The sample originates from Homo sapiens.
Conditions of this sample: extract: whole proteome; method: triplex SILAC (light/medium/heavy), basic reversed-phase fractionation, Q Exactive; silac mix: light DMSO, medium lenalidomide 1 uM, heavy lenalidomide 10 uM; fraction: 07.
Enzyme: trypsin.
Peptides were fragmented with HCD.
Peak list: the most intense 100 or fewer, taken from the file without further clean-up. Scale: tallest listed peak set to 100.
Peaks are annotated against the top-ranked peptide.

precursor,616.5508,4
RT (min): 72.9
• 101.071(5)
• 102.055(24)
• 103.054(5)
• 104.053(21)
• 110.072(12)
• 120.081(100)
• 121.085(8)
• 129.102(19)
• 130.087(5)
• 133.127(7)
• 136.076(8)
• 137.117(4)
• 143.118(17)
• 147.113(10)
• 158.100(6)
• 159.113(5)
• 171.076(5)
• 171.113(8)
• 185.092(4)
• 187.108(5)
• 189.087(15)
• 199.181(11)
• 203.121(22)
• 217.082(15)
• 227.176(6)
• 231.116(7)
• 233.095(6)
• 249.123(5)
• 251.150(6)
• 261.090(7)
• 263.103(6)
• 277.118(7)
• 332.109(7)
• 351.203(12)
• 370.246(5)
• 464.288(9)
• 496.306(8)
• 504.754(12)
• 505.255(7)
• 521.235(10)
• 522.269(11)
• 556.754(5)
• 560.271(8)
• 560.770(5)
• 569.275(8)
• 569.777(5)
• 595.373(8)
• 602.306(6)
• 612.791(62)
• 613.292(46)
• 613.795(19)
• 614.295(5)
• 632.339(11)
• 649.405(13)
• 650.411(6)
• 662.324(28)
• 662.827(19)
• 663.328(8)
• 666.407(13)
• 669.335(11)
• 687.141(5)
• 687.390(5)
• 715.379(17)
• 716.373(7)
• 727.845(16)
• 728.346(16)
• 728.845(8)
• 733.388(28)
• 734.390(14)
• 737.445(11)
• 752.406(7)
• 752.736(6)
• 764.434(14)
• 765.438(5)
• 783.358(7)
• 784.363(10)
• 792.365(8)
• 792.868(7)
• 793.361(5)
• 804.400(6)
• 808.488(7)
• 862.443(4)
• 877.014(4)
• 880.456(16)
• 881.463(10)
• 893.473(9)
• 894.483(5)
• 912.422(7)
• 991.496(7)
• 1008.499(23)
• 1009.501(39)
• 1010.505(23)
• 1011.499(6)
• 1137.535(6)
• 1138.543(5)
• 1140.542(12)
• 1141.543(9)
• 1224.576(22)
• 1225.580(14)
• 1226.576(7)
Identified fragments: 147.113: y1, 351.203: y3, 464.288: y4, 649.405: y6, 764.434: y7, 893.473: y8, 1008.499: y9, 504.754: y9²⁺, 1137.535: y10, 569.275: y10²⁺, 1224.576: y11, 612.791: y11²⁺, 662.324: y12²⁺, 727.845: y13²⁺, 792.365: y14²⁺, 370.246: b3, 632.339: b5, 733.388: b6, 880.456: b7, 1009.501: b8, 1140.542: b9, 728.346: b12²⁺, 129.102: y1-H2O, 130.087: y1-NH3, 560.271: y10-H2O²⁺, 783.358: y14-H2O²⁺, 715.379: b6-H2O, 862.443: b7-H2O, 991.496: b8-H2O, 143.118: int LG-CO, 159.113: int VS-CO, 171.113: int LG, 187.108: int VS, 189.087: int DT-CO, 203.121: int MV-CO, 217.082: int DT, 231.116: int MV, 233.095: int EM-CO, 249.123: int TF, 261.090: int EM, 263.103: int FD, 277.118: int FE, 332.109: int SED, 101.071: imm(Q), 102.055: imm(E), 104.053: imm(M), 120.081: imm(F), 121.085: imm(F)+i, 505.255: y9²⁺+i, 560.770: y10-H2O²⁺+i, 569.777: y10²⁺+i, 613.292: y11²⁺+i, 613.795: y11²⁺+2i, 614.295: y11²⁺+3i, 650.411: y6+i, 662.827: y12²⁺+i, 663.328: y12²⁺+2i, 728.845: b12²⁺+i, 734.390: b6+i, 765.438: y7+i, 792.868: y14²⁺+i, 881.463: b7+i, 894.483: y8+i, 1010.505: b8+i, 1138.543: y10+i, 1141.543: b9+i, 1225.580: y11+i, 1226.576: y11+2i
Best match: KLQFDTFEMVSEDEDGKLGFK
Conf.: high
Modified residues: none; Formula: C110H167N25O37S; Intensity explained: 81%; Backbone bonds with an ion: 15 of 20; From protein: Dual E2 ubiquitin-conjugating enzyme/E3 ubiquitin-protein ligase BIRC6 (BIRC6, Q9NR09); Location: 4534-4554
Probable co-eluting peptide: HIEAAFDQEAAAVLMAR (3+), giving 251.150: b2, 522.269: b5, 669.335: b6, 784.363: b7, 912.422: b8